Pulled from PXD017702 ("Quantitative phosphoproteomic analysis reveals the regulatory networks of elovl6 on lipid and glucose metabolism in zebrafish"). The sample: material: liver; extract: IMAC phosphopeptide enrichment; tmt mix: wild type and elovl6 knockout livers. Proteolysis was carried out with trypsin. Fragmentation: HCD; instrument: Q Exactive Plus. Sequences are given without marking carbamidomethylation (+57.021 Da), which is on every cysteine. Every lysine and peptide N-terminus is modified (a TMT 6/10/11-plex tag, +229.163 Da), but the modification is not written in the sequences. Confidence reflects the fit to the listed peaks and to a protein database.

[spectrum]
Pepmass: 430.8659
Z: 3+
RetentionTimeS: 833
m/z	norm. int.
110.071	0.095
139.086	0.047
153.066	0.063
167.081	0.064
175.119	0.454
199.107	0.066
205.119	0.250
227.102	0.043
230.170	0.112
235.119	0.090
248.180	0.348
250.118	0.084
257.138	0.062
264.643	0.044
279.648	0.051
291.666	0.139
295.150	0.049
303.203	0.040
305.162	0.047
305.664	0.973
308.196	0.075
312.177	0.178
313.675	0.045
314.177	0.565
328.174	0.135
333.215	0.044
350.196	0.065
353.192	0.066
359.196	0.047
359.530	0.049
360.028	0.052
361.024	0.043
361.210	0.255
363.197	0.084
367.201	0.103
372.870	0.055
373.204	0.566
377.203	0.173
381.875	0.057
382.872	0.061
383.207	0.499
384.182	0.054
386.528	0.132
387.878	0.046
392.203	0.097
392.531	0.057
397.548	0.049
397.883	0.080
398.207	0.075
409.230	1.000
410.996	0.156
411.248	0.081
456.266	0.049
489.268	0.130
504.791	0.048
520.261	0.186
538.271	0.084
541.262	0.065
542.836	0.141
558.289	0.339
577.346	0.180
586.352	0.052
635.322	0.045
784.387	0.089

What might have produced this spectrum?
MQS(+79.97)PEPHR - 99%

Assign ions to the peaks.
110.07 (H immonium), 175.12 (y1), 205.12 (y3^2), 230.17 (tag ion), 295.15 (y2-NH3), 312.18 (y2), 333.22 (a1), 361.21 (b1), 392.20 (y3-NH3), 398.21 (precursor-H3PO4^3), 409.23 (y3), 489.27 (b2), 520.26 (y4-H2O), 538.27 (y4), 558.29 (b3-H3PO4), 635.32 (y5), 784.39 (b5-H3PO4)

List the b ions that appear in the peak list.
b1 and b2.